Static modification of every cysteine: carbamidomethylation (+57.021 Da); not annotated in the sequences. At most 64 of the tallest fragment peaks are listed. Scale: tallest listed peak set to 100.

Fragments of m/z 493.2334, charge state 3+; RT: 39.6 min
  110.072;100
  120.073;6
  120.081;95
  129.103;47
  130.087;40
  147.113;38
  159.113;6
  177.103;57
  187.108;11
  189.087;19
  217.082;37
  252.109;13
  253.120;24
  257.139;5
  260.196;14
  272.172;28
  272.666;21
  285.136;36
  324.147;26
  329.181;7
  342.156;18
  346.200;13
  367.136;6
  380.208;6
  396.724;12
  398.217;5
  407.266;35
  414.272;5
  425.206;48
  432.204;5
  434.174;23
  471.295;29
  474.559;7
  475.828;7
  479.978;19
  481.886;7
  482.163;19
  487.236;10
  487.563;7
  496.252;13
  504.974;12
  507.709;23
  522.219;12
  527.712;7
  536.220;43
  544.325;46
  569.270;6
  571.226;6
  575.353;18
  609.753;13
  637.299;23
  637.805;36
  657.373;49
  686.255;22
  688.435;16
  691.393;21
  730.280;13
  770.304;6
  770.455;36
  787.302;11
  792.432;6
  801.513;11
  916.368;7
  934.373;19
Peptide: GFHNN[+0.9840]DTFHFLK (confidence 0.65); else GFHN[+0.9840]NDTFHFLK (confidence 0.35)
Too few site-determining ions to place the modification firmly.
From protein: Urokinase plasminogen activator surface receptor (PLAUR, Q03405)
Position in protein: 180-191
Species: Homo sapiens
Neutral mass: 1476.678 Da
Matched peaks (top candidate): imm H at 110.072; imm F at 120.081; a2 at 177.103; y10 3+ at 425.206; y1-H2O at 129.103; y4 at 544.325; b9 2+ at 536.220; y1-NH3 at 130.087; y1 at 147.113; internal DT at 217.082; y10 2+ isotope at 637.805; internal FH at 285.136; y3 at 407.266; b3-H2O at 324.147; y10 2+ at 637.299; b6 at 686.255; y5 at 691.393; y4 2+ at 272.666; internal DT-CO at 189.087; internal HNN[+0.9840]D at 482.163; b8 at 934.373; b3 at 342.156; y2 at 260.196; b10 2+ at 609.753; y5 2+ at 346.200; internal HN at 252.109; y6 2+ at 396.724; b7 at 787.302; precursor-NH3 3+ at 487.563; b8-H2O at 916.368; b5 at 571.226; internal HNN[+0.9840] at 367.136; internal FH-CO at 257.139; internal HFL at 398.217; internal FHF at 432.204

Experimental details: This one is from Homo sapiens. Fragmentation by HCD.